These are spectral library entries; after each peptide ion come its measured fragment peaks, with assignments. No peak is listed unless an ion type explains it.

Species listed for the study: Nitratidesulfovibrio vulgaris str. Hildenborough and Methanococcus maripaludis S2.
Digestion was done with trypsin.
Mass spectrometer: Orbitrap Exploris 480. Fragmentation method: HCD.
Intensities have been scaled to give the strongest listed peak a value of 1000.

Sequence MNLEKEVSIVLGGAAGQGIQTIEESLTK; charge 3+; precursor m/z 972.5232
(104.053 202) "immonium M"
(129.103 596) "y1-H2O"
(147.113 201) "y1"
(186.088 190) "int(GQ)"
(228.135 300) "int(NL)"
(246.091 228) "b2"
(248.161 282) "y2"
(257.126 229) "int(AGQ)"
(448.277 378) "y4"
(513.766 174) "b9-H2O++"
(572.309 305) "b10++"
(577.322 251) "y5"
(685.878 200) "b13++"
(706.362 580) "y6"
(819.446 314) "y7"
(844.426 368) "b7"
(878.466 191) "y18-NH3++"
(920.495 588) "y8"
(931.458 340) "b8"
(1026.532 242) "b9-H2O"
(1030.543 217) "y9-H2O"
(1031.536 313) "y9-NH3"
(1044.541 602) "b9"
(1048.556 773) "y9"
(1143.607 573) "b10"
(1161.631 357) "y10"
(1218.662 1000) "y11"
(1256.693 240) "b11"
(1403.740 625) "y13"
(1404.744 660) "y13 M+1"
(1474.783 251) "y14"
(1475.776 307) "y14 M+1"
Probability: 99%

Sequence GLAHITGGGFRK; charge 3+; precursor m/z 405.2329
(110.072 245) "immonium H"
(120.081 162) "immonium F"
(129.102 447) "y1-H2O"
(130.086 131) "y1-NH3"
(143.118 1000) "a2"
(147.113 145) "y1"
(171.113 315) "b2"
(181.109 102) "int(AH-CO)"
(209.104 640) "int(AH)"
(223.156 118) "int(HI-CO)"
(251.151 125) "int(HI)"
(254.157 95) "y4++"
(282.667 118) "y5++"
(311.177 104) "y6++"
(322.188 269) "int(LAH)"
(324.851 256) "y9+++"
(348.530 208) "y10+++"
(361.702 141) "y7++"
(379.210 138) "b4"
(486.774 366) "y9++"
(507.302 129) "y4"
(522.291 473) "y10++"
(564.330 138) "y5"
(621.350 409) "y6"
(707.385 116) "b8"
(722.397 626) "y7"
(835.481 471) "y8"
Probability: 99%